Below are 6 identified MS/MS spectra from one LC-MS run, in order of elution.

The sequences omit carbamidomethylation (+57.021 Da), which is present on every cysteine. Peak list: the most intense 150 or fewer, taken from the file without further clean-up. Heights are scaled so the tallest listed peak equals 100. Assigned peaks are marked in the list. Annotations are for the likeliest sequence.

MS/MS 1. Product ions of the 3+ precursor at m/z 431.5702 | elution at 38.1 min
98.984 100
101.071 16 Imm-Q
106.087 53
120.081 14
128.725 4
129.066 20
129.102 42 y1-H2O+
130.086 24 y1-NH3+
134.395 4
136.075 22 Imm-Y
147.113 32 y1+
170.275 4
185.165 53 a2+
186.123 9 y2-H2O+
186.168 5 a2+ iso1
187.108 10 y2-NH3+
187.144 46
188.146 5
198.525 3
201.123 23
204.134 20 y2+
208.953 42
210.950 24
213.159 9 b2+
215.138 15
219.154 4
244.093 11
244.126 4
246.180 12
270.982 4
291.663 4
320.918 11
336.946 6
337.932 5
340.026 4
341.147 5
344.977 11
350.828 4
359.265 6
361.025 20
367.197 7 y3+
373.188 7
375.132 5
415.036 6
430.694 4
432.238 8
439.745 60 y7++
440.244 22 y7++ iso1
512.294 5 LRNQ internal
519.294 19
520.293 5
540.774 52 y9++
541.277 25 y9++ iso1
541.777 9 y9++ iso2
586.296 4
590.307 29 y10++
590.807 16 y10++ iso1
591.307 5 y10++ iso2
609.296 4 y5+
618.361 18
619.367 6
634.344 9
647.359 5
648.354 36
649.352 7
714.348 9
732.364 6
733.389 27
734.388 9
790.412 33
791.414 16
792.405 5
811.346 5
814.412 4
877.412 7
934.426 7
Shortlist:
1. IVSDLRNQYGK 99%
Share of listed intensity explained: 39%; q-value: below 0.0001; Taxon: Bacillus atrophaeus

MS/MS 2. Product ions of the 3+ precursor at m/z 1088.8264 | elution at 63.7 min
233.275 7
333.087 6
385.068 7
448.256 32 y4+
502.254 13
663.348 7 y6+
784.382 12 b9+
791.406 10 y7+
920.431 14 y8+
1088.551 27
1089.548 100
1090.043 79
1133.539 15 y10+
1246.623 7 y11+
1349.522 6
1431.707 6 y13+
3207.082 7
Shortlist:
1. GSGAKPGTQPDTCSQCGGSGQLNVEQNTPFGK 90%
Share of listed intensity explained: 29%; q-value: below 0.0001; Taxon: Bacillus atrophaeus

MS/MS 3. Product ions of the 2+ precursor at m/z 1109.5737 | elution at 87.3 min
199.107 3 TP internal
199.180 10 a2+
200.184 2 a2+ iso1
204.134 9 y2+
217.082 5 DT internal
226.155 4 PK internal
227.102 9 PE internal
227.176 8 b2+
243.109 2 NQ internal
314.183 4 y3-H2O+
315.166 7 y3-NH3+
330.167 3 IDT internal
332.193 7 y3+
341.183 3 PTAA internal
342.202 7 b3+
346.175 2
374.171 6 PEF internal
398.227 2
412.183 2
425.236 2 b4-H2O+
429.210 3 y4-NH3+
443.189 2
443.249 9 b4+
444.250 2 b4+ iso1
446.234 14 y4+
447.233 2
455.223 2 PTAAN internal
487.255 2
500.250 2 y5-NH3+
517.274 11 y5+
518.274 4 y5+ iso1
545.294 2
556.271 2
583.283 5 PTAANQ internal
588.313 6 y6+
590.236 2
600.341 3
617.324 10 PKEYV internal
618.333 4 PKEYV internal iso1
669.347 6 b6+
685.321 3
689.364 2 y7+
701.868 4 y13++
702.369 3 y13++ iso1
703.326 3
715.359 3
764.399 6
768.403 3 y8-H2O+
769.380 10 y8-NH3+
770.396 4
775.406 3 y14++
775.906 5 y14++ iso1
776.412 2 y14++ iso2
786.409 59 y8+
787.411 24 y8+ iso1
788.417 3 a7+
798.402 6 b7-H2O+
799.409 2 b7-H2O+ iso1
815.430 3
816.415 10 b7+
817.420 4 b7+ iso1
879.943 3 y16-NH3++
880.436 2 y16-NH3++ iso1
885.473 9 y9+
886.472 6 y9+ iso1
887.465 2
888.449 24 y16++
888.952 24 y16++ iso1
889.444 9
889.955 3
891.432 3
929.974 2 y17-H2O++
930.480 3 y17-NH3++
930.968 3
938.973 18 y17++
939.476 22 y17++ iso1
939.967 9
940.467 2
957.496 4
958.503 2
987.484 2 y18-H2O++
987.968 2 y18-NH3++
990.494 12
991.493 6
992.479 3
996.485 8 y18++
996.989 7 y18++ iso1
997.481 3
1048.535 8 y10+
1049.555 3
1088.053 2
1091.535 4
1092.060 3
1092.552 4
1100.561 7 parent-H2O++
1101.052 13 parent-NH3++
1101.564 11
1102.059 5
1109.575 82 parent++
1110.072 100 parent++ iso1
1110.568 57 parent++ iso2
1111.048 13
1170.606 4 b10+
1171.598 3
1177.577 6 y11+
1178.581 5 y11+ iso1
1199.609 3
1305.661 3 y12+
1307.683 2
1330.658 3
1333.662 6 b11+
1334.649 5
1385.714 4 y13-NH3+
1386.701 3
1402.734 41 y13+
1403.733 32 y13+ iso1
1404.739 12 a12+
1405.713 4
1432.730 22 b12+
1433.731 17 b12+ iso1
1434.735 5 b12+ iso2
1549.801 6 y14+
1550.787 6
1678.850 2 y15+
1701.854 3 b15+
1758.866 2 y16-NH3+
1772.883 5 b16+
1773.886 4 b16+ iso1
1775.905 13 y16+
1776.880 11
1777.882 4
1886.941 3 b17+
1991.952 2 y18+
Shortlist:
1. LIDTPEFPKEYVPTAANQGK 99%
Share of listed intensity explained: 82%; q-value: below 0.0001; Taxon: Bacillus atrophaeus

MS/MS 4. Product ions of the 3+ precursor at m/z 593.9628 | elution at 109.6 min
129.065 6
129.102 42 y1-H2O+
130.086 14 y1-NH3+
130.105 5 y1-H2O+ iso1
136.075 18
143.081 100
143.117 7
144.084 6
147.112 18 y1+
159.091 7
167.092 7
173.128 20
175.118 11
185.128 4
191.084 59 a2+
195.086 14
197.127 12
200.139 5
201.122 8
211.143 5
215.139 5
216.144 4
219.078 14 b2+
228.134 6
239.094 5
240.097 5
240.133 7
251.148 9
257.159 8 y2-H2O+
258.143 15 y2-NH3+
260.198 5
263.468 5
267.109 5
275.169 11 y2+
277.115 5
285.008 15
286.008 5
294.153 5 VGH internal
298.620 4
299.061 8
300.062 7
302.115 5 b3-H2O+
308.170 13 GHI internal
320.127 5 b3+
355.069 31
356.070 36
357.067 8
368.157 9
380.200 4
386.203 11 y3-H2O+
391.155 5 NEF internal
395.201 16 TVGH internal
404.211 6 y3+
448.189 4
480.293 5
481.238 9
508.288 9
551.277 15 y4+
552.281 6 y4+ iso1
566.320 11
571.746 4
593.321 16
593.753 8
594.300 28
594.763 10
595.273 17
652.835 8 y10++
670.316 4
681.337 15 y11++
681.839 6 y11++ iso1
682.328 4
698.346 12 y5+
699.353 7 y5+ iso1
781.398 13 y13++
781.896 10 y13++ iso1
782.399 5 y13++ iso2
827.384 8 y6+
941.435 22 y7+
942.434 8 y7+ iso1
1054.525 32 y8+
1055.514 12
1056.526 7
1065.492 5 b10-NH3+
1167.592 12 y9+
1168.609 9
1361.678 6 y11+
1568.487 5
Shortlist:
1. SMTVGHIINEFFEQK 99%
Share of listed intensity explained: 44%; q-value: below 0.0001; Taxon: Bacillus atrophaeus

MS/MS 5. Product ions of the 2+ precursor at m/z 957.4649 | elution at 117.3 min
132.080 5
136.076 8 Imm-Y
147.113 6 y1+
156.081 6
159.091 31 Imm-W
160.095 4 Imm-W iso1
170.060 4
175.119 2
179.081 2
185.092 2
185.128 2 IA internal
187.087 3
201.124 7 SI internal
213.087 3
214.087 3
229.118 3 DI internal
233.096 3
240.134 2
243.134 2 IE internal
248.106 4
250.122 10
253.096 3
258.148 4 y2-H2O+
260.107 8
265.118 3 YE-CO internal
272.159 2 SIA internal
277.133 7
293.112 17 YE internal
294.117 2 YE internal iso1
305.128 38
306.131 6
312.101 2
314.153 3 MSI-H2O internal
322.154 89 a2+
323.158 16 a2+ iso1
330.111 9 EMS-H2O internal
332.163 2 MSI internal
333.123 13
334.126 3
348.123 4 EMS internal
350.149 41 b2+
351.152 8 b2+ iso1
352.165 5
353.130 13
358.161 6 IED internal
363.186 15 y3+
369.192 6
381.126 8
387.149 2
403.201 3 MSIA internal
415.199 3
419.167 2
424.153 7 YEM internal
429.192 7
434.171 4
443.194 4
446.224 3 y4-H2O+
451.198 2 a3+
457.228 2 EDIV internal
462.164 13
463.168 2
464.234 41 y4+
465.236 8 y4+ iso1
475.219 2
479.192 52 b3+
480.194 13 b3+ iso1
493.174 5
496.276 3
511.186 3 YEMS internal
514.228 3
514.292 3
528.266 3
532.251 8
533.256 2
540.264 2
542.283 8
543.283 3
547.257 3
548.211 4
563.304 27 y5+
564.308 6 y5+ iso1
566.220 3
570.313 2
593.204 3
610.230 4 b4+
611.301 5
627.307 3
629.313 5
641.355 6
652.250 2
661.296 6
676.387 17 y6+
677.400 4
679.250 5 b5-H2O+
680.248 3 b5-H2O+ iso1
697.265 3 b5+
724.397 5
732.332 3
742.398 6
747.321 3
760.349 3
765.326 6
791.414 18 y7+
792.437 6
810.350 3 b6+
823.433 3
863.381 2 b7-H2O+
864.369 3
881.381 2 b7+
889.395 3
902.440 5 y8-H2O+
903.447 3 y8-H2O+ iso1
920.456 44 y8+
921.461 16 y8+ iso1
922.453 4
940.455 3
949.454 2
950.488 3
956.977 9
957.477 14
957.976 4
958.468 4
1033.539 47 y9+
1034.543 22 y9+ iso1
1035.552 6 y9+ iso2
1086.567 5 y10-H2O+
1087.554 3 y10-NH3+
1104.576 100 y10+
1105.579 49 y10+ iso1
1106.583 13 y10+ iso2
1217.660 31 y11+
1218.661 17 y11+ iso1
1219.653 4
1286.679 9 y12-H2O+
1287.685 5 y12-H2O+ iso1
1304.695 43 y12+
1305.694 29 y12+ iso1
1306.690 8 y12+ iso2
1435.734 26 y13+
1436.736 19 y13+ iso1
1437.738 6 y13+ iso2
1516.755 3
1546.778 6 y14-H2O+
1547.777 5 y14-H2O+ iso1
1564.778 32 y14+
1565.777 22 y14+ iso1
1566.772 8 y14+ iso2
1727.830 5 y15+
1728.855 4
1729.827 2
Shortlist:
1. WYEMSIAIEDIVTSEK 99%
Share of listed intensity explained: 74%; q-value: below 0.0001; Taxon: Bacillus atrophaeus

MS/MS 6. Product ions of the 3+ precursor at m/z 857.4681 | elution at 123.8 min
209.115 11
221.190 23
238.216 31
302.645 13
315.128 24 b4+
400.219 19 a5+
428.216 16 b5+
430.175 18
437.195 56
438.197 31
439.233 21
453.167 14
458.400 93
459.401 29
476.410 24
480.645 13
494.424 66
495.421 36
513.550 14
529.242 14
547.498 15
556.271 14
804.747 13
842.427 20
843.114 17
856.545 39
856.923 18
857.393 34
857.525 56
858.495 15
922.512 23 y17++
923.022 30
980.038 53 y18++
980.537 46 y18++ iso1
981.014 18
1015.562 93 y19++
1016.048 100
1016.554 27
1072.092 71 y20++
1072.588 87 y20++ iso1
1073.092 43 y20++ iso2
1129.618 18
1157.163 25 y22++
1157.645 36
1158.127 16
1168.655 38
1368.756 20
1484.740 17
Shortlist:
1. DAAGLLADAQLVIYGIAASPELSRR 90%
Share of listed intensity explained: 32%; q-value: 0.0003; Taxon: Bacillus atrophaeus

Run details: Sampled organism(s): Bacillus atrophaeus ATCC 9372. Sample details: strain: ATCC 9372; material: spores; extract: SDS-PAGE single band, trypsin digest. The protease used was trypsin. Instrument used: Q Exactive HF.